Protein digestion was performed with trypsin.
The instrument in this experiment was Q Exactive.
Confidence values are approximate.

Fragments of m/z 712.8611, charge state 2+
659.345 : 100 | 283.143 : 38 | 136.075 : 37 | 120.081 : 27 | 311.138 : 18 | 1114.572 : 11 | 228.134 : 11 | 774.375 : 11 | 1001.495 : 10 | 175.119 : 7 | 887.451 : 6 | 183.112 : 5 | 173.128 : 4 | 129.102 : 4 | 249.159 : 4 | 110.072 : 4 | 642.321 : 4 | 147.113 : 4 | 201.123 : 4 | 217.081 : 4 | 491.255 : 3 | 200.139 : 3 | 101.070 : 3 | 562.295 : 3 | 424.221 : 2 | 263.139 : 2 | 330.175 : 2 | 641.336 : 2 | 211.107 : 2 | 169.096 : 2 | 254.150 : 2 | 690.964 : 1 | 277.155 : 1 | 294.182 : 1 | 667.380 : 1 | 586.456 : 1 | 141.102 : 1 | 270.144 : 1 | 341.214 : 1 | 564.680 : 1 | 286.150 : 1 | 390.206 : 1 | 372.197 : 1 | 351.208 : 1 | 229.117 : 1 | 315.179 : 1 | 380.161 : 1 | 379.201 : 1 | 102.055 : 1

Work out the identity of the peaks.
m/z 175.119: y1 +R
m/z 390.206: y3 +SQ
m/z 491.255: y4 +T
m/z 562.295: y5 +A
m/z 659.345: y6 +P
m/z 330.175: y6^2+
m/z 774.375: y7 +D
m/z 887.451: y8 +L
m/z 1001.495: y9 +N
m/z 1114.572: y10 +L
m/z 311.138: b2 +FY
m/z 424.221: b3 +L
m/z 286.150: y2-NH3
m/z 372.197: y3-H2O
m/z 641.336: y6-H2O
m/z 642.321: y6-NH3
m/z 283.143: a2
m/z 141.102: int(PA-CO)
m/z 169.096: int(PA)
m/z 200.139: int(LN-CO)
m/z 201.123: int(LD-CO)
m/z 228.134: int(LN)
m/z 229.117: int(LD)
m/z 249.159: int(YL-CO)
m/z 270.144: int(PAT)
m/z 277.155: int(YL)
m/z 341.214: int(LNL)
m/z 101.070: Imm-Q
m/z 120.081: Imm-F
m/z 136.075: Imm-Y

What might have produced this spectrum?
FYLNLDPATSQR
Certainty: 99%
Not ruled out: -